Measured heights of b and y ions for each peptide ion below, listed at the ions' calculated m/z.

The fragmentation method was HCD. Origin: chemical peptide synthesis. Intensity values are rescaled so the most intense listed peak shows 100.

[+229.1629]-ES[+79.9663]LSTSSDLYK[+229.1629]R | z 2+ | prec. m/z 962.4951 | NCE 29
175.119 31 y1
359.213 51 b1
526.211 17 b2
532.377 9 y2
639.295 4 b3
643.351 3 y9++
695.440 11 y3
699.893 12 y10++
783.392 7 y11++
808.524 100 y4
875.439 9 b11++
1010.583 9 y6
1097.615 16 y7
1116.466 19 b8
1198.663 17 y8
1285.695 32 y9
1398.779 25 y10

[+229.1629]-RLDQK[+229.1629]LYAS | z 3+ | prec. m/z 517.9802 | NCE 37
106.050 9 y1
177.087 9 y2
193.639 9 b1++
307.695 100 b3++
371.724 3 b4++
386.271 6 b1
550.353 15 b5++
606.895 18 b6++
614.382 24 b3
688.427 12 b7++
723.945 3 b8++
742.441 9 b4
810.492 3 y5
938.551 21 y6

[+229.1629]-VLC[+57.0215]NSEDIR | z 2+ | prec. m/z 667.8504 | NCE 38
175.119 17 y1
288.203 100 y2
329.239 17 b1
403.230 4 y3
442.323 9 b2
602.353 6 b3
619.305 2 y5
716.396 5 b4
733.348 1 y6
803.428 4 b5
893.378 5 y7
932.471 4 b6
1006.462 13 y8
1047.498 52 b7
1160.582 2 b8

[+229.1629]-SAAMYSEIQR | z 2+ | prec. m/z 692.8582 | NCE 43
175.119 100 y1
303.178 16 y2
317.202 32 b1
388.239 35 b2
416.262 23 y3
459.276 64 b3
545.304 4 y4
590.317 76 b4
632.336 8 y5
753.380 32 b5
795.400 8 y6
840.412 26 b6
969.455 23 b7
997.477 5 y8
1068.514 6 y9
1210.598 4 b9

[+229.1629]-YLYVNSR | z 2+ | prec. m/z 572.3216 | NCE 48
175.119 58 y1
262.151 17 y2
376.194 9 y3
393.234 100 b1
475.262 9 y4
506.318 97 b2
638.326 9 y5
669.381 46 b3
751.410 7 y6
768.449 5 b4
882.492 1 b5

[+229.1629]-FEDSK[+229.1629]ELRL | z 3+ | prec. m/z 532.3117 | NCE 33
132.102 2 y1
288.203 11 y2
377.239 2 b1
401.287 41 y3
487.813 68 y6++
506.281 6 b2
533.303 23 b5++
545.327 8 y7++
597.824 100 b6++
609.848 5 y8++
621.308 39 b3
654.366 13 b7++